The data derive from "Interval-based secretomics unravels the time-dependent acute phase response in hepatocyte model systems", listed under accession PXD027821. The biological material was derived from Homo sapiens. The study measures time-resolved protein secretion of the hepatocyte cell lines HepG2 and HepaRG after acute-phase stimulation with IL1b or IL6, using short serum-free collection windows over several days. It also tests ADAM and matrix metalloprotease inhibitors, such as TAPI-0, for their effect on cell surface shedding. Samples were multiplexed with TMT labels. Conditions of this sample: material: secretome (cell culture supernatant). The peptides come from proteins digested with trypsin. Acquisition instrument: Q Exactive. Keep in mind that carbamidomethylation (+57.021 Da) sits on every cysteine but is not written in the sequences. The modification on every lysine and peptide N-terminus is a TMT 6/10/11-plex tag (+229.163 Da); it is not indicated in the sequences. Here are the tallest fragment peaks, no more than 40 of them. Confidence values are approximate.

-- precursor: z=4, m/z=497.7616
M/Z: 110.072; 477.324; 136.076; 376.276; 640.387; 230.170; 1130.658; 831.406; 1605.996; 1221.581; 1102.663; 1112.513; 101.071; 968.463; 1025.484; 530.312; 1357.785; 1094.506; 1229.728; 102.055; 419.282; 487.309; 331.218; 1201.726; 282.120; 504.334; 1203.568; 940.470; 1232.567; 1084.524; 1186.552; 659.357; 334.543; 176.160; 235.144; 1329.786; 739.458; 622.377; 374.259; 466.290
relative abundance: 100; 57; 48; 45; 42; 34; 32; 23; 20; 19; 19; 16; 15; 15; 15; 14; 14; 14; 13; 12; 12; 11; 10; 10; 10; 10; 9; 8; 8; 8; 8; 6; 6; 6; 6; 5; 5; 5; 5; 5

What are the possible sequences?
TAQEGDHGSHVYTK, probability 99%

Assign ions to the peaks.
Imm-Q 101.071; Imm-E 102.055; Imm-H 110.072; Imm-Y 136.076; intact tag 230.170; int. HGS 282.120; b1 331.218; a2 374.259; y1 376.276; y2 477.324; b3 530.312; y3-H2O 622.377; y3 640.387; b4 659.357; y4 739.458; b6 831.406; a7 940.470; b7 968.463; b8 1025.484; a9 1084.524; b9-H2O 1094.506; b9 1112.513

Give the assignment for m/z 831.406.
The signal at m/z 831.406 is annotated b6: the first 6 residues (TAQEGD), charge 1+.